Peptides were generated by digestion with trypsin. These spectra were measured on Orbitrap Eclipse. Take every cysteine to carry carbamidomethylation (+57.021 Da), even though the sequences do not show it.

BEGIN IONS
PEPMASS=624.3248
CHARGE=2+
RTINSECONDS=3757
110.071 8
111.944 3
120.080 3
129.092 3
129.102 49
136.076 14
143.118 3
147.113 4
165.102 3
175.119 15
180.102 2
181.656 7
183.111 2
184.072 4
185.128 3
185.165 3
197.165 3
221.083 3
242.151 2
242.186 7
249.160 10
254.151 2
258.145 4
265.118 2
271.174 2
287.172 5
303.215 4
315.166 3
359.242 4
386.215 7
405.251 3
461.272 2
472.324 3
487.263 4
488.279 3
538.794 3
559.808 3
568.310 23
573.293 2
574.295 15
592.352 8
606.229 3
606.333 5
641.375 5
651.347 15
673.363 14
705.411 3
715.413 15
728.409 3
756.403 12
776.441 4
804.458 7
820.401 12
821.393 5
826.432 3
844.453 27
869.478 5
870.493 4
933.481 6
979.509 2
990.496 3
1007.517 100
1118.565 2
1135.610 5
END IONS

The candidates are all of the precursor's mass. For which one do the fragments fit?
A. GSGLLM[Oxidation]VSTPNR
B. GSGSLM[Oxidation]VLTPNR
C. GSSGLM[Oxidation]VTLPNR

Answer: A

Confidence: secure, 99%
Peak annotations: y1 = 175.12, b3-18 = 184.07, a4 = 287.17, b4 = 315.17, y3 = 386.22, y4 = 487.26, y5 = 574.30, y6 = 673.36, y7-64 = 756.40, y7 = 820.40, y8-64 = 869.48, y8 = 933.48
Probably co-isolated: LKYENELALR (2+), giving b2 = 242.19, y3 = 359.24, b3 = 405.25, y4 = 472.32, y6 = 715.41, y7 = 844.45, y8 = 1007.52, y9 = 1135.61